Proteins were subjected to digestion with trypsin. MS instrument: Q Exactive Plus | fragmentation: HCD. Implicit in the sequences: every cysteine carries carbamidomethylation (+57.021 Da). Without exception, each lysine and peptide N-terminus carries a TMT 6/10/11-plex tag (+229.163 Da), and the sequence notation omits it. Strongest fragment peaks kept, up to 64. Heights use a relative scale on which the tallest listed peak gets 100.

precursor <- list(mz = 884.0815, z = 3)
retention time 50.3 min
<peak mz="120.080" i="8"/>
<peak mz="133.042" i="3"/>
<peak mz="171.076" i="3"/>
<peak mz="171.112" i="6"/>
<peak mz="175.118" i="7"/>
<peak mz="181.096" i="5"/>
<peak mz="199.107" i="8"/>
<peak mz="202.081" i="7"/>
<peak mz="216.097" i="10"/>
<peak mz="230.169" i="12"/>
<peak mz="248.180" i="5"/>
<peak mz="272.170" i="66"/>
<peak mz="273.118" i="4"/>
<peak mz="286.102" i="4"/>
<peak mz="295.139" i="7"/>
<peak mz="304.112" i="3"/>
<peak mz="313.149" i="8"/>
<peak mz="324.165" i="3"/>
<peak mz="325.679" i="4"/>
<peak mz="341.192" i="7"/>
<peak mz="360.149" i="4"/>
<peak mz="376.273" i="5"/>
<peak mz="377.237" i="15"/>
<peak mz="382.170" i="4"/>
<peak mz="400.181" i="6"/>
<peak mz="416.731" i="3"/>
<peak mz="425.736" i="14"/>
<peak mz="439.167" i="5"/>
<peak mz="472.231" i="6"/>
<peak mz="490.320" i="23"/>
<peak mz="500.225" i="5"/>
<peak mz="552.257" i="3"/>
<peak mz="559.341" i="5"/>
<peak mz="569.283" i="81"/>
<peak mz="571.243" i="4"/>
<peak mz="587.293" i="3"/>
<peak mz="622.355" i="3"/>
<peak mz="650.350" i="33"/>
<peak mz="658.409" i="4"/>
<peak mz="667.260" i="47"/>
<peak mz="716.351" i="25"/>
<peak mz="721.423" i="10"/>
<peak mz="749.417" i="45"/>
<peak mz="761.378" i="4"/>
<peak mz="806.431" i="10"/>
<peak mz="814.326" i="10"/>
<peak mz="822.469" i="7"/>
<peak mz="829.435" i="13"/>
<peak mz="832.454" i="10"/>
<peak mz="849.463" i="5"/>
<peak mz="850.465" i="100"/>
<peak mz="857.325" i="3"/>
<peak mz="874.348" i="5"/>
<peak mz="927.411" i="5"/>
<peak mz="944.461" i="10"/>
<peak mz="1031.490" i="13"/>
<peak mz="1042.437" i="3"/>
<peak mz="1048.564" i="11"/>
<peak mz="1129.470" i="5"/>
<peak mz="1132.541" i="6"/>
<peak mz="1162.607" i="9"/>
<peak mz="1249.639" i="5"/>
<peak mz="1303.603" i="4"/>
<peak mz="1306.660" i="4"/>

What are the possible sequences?
FICVTPTNSGNTSDLFPMS(ph)PR - very high

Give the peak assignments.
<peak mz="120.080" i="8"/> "F immonium"
<peak mz="133.042" i="3"/> "C(cam) immonium"
<peak mz="171.076" i="3"/> "unknown"
<peak mz="171.112" i="6"/> "TP-CO internal"
<peak mz="175.118" i="7"/> "y1"
<peak mz="181.096" i="5"/> "TP-H2O internal"
<peak mz="199.107" i="8"/> "TP internal"
<peak mz="202.081" i="7"/> "NS internal"
<peak mz="216.097" i="10"/> "TN internal"
<peak mz="230.169" i="12"/> "tag ion"
<peak mz="248.180" i="5"/> "unknown"
<peak mz="272.170" i="66"/> "y2"
<peak mz="273.118" i="4"/> "GNT internal"
<peak mz="286.102" i="4"/> "TSD-H2O internal"
<peak mz="295.139" i="7"/> "PTN-H2O internal"
<peak mz="304.112" i="3"/> "TSD internal"
<peak mz="313.149" i="8"/> "PTN internal"
<peak mz="324.165" i="3"/> "unknown"
<peak mz="325.679" i="4"/> "unknown"
<peak mz="341.192" i="7"/> "y3-H3PO4"
<peak mz="360.149" i="4"/> "TNSG internal"
<peak mz="376.273" i="5"/> "unknown"
<peak mz="377.237" i="15"/> "b1"
<peak mz="382.170" i="4"/> "unknown"
<peak mz="400.181" i="6"/> "PTNS internal"
<peak mz="416.731" i="3"/> "unknown"
<peak mz="425.736" i="14"/> "unknown"
<peak mz="439.167" i="5"/> "y3"
<peak mz="472.231" i="6"/> "y4-H3PO4"
<peak mz="490.320" i="23"/> "b2"
<peak mz="500.225" i="5"/> "unknown"
<peak mz="552.257" i="3"/> "unknown"
<peak mz="559.341" i="5"/> "unknown"
<peak mz="569.283" i="81"/> "y5-H3PO4"
<peak mz="571.243" i="4"/> "PTNSGN internal"
<peak mz="587.293" i="3"/> "unknown"
<peak mz="622.355" i="3"/> "a3"
<peak mz="650.350" i="33"/> "b3"
<peak mz="658.409" i="4"/> "unknown"
<peak mz="667.260" i="47"/> "y5"
<peak mz="716.351" i="25"/> "y6-H3PO4"
<peak mz="721.423" i="10"/> "a4"
<peak mz="749.417" i="45"/> "b4"
<peak mz="761.378" i="4"/> "unknown"
<peak mz="806.431" i="10"/> "unknown"
<peak mz="814.326" i="10"/> "y6"
<peak mz="822.469" i="7"/> "a5"
<peak mz="829.435" i="13"/> "y7-H3PO4"
<peak mz="832.454" i="10"/> "b5-H2O"
<peak mz="849.463" i="5"/> "unknown"
<peak mz="850.465" i="100"/> "b5"
<peak mz="857.325" i="3"/> "unknown"
<peak mz="874.348" i="5"/> "unknown"
<peak mz="927.411" i="5"/> "y7"
<peak mz="944.461" i="10"/> "y8-H3PO4"
<peak mz="1031.490" i="13"/> "y9-H3PO4"
<peak mz="1042.437" i="3"/> "y8"
<peak mz="1048.564" i="11"/> "b7"
<peak mz="1129.470" i="5"/> "y9"
<peak mz="1132.541" i="6"/> "y10-H3PO4"
<peak mz="1162.607" i="9"/> "b8"
<peak mz="1249.639" i="5"/> "b9"
<peak mz="1303.603" i="4"/> "y12-H3PO4"
<peak mz="1306.660" i="4"/> "b10"

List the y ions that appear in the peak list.
y1, y2, y3, y5, y6, y7, y8 and y9.

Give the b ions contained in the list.
b1, b2, b3, b4, b5, b7, b8, b9 and b10.

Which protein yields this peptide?
Signal transducer and activator of transcription (stat3, A0A8M2BAX1), residues 728 to 748.

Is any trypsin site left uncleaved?
No, none.